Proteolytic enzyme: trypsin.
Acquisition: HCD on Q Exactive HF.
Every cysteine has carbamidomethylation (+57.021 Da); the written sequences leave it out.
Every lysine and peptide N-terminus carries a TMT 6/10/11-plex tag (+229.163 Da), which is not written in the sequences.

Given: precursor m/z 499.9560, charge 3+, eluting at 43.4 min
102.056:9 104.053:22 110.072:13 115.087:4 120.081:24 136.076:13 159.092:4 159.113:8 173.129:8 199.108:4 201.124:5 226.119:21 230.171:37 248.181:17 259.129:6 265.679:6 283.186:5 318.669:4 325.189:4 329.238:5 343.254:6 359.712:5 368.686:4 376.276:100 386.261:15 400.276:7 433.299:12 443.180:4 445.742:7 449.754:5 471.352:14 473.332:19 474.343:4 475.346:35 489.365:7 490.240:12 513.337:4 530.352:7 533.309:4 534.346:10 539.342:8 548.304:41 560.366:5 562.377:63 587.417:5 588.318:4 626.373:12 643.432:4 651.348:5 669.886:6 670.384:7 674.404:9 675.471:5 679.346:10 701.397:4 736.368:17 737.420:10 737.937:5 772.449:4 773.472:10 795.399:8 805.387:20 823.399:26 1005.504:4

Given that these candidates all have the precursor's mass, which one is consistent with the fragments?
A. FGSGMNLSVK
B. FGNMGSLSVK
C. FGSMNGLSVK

B, FGNMGSLSVK. Number of matched b and y ions: 5 for A, 7 for B and 5 for C.

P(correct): 0.99
Annotation: 104.053 M immonium | 120.081 F immonium | 173.129 int SL-CO | 201.124 int SL | 230.171 cleaved tag | 376.276 y1 | 475.346 y2 | 548.304 b3 | 562.377 y3 | 651.348 a4 | 679.346 b4 | 736.368 b5 | 795.399 a6 | 805.387 b6-H2O | 823.399 b6 | 1005.504 b8-H2O